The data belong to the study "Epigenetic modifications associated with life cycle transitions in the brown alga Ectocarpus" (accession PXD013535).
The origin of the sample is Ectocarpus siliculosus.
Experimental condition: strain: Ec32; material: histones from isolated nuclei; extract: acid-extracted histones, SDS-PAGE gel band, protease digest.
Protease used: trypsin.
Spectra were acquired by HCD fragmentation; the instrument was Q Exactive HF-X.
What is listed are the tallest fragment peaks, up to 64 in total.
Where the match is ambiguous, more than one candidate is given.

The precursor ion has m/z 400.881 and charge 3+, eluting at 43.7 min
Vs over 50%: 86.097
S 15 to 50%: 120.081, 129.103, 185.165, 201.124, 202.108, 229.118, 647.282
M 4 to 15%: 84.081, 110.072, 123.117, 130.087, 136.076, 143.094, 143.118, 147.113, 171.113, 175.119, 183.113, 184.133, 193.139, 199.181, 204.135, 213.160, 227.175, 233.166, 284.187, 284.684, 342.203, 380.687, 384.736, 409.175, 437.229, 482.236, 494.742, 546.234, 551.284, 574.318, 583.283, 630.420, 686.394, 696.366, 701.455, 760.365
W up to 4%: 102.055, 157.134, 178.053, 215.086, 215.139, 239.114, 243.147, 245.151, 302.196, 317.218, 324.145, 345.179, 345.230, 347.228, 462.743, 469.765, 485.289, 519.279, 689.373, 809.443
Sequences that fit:
1. VLDLITHM[+15.9949]DK 99%
Mods: oxidation on M8 | Chemical formula: C52H89N13O17S | Calculated mass: 1199.6220 Da | Intensity explained: 49% | Bonds covered: 8 of 9 | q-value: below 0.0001 | From protein: Glyceraldehyde-3-phosphate dehydrogenase (Esi_0378_0002, D7FZL5) | Position in protein: 313-322 | Order not shown by the fragments: M8-D9
Fragment ions:
  86.097 imm. L/I
  185.165 a(2)
  647.282 y(5)
  129.103 y(1)-18
  84.081 imm. K-17
  147.113 y(1)
  583.283 y(5)-64
  760.365 y(6)
  409.175 y(3)
  546.234 y(4)
  696.366 y(6)-64
  342.203 int LDL
  130.087 y(1)-17
  110.072 imm. H
  494.742 y(8)(2+)
  213.160 b(2)
  380.687 y(6)(2+)
  437.229 y(7)(2+)
  551.284 y(9)(2+)
  482.236 y(4)-64
  324.145 y(5)(2+)
  345.179 y(3)-64
  462.743 y(8)-64(2+)